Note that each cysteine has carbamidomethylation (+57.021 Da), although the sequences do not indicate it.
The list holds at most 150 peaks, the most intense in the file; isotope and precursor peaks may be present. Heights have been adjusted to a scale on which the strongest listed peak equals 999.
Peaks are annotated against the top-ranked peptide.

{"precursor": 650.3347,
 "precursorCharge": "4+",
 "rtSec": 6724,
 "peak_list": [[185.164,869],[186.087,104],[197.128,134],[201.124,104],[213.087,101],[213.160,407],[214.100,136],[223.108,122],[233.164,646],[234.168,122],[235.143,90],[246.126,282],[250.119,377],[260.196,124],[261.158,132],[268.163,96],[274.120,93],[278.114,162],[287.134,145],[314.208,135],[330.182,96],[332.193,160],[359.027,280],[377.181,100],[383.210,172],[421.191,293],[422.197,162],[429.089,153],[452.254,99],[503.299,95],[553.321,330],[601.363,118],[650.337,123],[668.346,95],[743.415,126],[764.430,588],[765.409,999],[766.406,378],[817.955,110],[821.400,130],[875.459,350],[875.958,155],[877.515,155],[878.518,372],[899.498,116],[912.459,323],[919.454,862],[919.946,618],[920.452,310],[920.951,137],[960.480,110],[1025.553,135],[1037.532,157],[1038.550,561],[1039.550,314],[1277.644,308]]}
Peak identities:
ion	m/z
y3	383.210
y5	553.321
y6	668.346
y7	765.409
y8	912.459
y9	1025.553
y11	1277.644
y14^2	821.400
y16^2	919.454
b2	213.160
b3	314.208
y17-NH3^2	960.480
b7-H2O	743.415
a2	185.164
parent^4	650.337
int AN	186.087
int VP	197.128
int PD	213.087
int NY-CO	250.119
int NY	278.114
int TAN	287.134
int NYV	377.181
y7 13C	766.406
Ranked matches:
* VITANYVPVNSYHDLFPDAVHAR (almost certain, 99%)
Mods: none
Precursor error: +2.7 ppm
Intensity explained: 47%
Bonds covered: 11 of 22
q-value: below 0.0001
Taxon: Caenorhabditis elegans
Residues the ladder does not order: V1-I2, A4-V7, P8-V9, N10-Y12, H13-D14, A19-V20, H21-R23
Likely also present: LFCIYVAVGQK, charge 2, m/z 649.35; its peaks: b2 261.158, y3 332.193, b3 421.191, y6 601.363, y7 764.430, y8 877.515

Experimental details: The sample is from Caenorhabditis elegans. Enzyme: trypsin. The instrument in this experiment was Q Exactive HF; ions were fragmented by HCD.